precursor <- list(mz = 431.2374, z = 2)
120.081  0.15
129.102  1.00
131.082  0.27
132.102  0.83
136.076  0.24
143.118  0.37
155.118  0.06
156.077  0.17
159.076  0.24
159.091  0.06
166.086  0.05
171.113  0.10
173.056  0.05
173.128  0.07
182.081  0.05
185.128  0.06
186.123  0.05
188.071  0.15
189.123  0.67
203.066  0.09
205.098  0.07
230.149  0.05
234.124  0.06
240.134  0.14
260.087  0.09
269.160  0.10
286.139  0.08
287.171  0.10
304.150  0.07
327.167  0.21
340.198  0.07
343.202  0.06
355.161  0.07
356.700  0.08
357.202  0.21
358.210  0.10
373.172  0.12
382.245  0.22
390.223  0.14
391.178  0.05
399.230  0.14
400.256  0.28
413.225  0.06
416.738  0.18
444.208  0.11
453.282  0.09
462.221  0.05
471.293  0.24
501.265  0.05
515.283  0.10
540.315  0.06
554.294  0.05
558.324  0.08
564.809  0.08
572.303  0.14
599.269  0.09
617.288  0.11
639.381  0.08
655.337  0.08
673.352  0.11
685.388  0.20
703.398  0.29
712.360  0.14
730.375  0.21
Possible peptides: {"GTKIASDGL": "99%"}
Chemical formula: C36H64N10O14
Theoretical neutral mass: 860.4603 Da
Precursor error: -0.1 ppm
Explained intensity: 52%
Bonds covered: 7 of 8
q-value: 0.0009
From protein: Small ribosomal subunit protein eS1 (RPS3A, P61247)
Position in protein: 54-62
Species: Homo sapiens
Precursor neutral mass: 860.460 Da
Termini: one end was not made by the enzyme
Order not fixed by the main ion series: G1-T2
Fragment matches: 131.082 a2, 132.102 y1, 159.076 b2, 171.113 y2-H2O, 173.056 internal DG, 185.128 internal IA, 189.123 y2, 203.066 internal SD, 230.149 internal TK, 260.087 internal SDG, 269.160 b3-H2O, 286.139 y3-H2O, 287.171 b3, 304.150 y3, 373.172 y4-H2O, 382.245 b4-H2O, 391.178 y4, 400.256 b4, 444.208 y5-H2O, 453.282 b5-H2O, 462.221 y5, 471.293 b5, 540.315 b6-H2O, 558.324 b6, 655.337 b7-H2O, 673.352 b7, 685.388 y7-H2O, 703.398 y7, 712.360 b8-H2O, 730.375 b8

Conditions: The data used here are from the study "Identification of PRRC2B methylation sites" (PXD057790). The analysed material came from Homo sapiens. Peptides were produced with chymotrypsin as the protease. The measurements used Q Exactive as the mass spectrometer and HCD for fragmentation.